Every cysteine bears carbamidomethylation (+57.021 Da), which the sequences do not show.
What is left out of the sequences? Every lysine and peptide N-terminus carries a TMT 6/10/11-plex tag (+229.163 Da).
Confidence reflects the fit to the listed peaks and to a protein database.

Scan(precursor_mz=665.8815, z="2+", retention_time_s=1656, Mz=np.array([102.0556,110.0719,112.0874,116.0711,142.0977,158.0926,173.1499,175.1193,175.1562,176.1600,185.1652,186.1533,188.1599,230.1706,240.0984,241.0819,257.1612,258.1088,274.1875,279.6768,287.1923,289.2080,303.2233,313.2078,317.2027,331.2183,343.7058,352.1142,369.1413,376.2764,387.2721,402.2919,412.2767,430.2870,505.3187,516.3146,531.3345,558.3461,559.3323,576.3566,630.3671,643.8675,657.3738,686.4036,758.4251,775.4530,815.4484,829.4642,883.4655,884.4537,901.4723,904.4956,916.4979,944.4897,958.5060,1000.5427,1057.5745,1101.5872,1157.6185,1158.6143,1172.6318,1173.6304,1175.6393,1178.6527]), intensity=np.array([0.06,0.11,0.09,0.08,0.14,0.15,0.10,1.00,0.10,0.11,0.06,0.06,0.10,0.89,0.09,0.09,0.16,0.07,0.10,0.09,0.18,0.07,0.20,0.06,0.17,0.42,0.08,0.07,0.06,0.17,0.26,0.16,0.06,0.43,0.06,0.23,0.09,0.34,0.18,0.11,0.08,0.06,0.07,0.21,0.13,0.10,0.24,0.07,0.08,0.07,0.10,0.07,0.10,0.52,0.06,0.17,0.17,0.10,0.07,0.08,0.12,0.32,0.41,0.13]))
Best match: TVQQEEIVR [99%]
Modifications: only the fixed ones
Formula: C54[13C]4H100N15[15N]O19
Calculated monoisotopic mass: 1329.7455 Da
Error: +2.2 ppm
Source protein: Xin actin-binding repeat-containing protein 2 (Xirp2, Q4U4S6)
Stretches of unproven order: none
Peak assignments:
| m/z | ion |
|---|---|
| 102.0556 | imm E |
| 112.0874 | imm R-NH3 |
| 158.0926 | y1-NH3 |
| 175.1193 | y1 |
| 230.1706 | whole tag |
| 240.0984 | int. QE-H2O |
| 257.1612 | y2-NH3 |
| 258.1088 | int. QE |
| 274.1875 | y2 |
| 303.2233 | a1 |
| 331.2183 | b1 |
| 387.2721 | y3 |
| 402.2919 | a2 |
| 412.2767 | b2-H2O |
| 430.2870 | b2 |
| 516.3146 | y4 |
| 558.3461 | b3 |
| 657.3738 | precursor-NH3 2+ |
| 686.4036 | b4 |
| 815.4484 | b5 |
| 883.4655 | y7-H2O |
| 884.4537 | y7-NH3 |
| 901.4723 | y7 |
| 916.4979 | a6 |
| 944.4897 | b6 |
| 1000.5427 | y8 |
| 1057.5745 | b7 |

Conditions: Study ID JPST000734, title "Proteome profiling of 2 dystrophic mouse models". Species of origin: Mus musculus. The sample: strain: C57BL/6 background; material: tibialis anterior muscle; health: mixed: healthy and Duchenne muscular dystrophy models; time: 16 weeks of age; multiplexed genotypes: wild type, mdx, mdx52 (3 mice each); fraction: IEF fraction 51. Digestion was done with trypsin. Run on Q Exactive, fragmented with HCD.